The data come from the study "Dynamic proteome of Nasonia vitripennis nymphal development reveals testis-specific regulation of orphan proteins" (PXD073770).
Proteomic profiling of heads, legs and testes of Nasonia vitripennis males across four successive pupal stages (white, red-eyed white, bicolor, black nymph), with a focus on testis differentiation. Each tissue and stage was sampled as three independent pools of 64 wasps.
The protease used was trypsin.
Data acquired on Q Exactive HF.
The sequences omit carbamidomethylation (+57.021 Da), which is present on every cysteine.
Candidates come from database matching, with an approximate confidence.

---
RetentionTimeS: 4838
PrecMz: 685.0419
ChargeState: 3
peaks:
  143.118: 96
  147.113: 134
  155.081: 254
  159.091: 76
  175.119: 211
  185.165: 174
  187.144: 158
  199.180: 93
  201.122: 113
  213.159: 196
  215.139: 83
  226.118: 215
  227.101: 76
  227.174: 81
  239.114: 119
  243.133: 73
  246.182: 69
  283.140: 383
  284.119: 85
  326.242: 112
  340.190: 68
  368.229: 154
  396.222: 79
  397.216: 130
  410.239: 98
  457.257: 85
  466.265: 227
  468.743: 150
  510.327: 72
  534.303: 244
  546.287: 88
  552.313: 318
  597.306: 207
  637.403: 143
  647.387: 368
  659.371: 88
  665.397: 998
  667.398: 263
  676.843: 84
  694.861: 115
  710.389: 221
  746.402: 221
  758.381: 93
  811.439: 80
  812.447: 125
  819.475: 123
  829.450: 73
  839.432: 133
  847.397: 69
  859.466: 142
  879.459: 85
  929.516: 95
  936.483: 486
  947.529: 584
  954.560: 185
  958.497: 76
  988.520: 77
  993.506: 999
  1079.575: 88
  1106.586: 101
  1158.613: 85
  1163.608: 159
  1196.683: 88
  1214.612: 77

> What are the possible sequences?
HTVTLLPGAGIGPELMGYVK (confidence 99%)

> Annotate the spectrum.
993.506 y9, 665.397 b6, 947.529 b10, 936.483 y8, 283.140 int(PGAG), 647.387 b6-H2O, 552.313 b5, 155.081 int(PG), 534.303 b5-H2O, 466.265 y4, 710.389 y6, 226.118 int(PGA), 597.306 y5, 1163.608 y11, 187.144 int(TL-CO), 468.743 y8 2+, 637.403 a6, 147.113 y1, 839.432 y7, 819.475 b8, 239.114 b2, 694.861 y14 2+, 201.122 int(TV), 1106.586 y10, 410.239 b8 2+, 929.516 b10-H2O, 199.180 int(LL-CO), 1196.683 b13-H2O, 215.139 int(TL), 227.174 int(LL), 396.222 int(PGAGI), 227.101 int(PE), 243.133 int(EL), 246.182 y2

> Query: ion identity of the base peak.
m/z 993.506 is identified as y9, representing the last 9 residues (GPELMGYVK), charge 1+.

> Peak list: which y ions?
y1, y2, y4, y5, y6, y7, y8, y9, y10, y11 and y14.